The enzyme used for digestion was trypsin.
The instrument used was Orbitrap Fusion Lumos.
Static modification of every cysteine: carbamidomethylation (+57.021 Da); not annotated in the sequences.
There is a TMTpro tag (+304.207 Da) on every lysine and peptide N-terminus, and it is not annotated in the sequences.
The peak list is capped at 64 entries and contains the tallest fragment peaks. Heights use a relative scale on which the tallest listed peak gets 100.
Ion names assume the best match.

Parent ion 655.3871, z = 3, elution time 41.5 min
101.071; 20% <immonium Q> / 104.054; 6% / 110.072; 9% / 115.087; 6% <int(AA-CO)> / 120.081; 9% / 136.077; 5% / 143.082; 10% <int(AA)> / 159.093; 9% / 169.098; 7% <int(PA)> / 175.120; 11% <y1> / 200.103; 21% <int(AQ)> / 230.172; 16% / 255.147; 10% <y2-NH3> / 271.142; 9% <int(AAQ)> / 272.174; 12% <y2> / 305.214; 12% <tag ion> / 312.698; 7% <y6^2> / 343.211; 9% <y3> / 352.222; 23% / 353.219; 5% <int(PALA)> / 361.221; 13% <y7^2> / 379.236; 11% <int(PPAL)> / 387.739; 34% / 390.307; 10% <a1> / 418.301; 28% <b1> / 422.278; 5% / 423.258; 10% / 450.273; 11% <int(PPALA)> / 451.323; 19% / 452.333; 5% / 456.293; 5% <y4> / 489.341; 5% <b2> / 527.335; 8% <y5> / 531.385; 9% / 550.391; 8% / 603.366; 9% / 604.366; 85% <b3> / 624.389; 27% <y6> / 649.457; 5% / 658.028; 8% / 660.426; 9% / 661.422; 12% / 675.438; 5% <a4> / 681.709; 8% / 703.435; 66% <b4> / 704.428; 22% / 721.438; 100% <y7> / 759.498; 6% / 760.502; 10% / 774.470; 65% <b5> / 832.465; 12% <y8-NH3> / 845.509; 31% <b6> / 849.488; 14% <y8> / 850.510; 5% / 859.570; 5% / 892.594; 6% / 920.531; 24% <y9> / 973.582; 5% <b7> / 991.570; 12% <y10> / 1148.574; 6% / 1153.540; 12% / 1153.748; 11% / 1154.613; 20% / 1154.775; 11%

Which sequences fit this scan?
LADVAAQAAQPPALAPR
Probability: 90%

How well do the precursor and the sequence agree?
m/z (calc) = 655.3798; error = +11.1 ppm.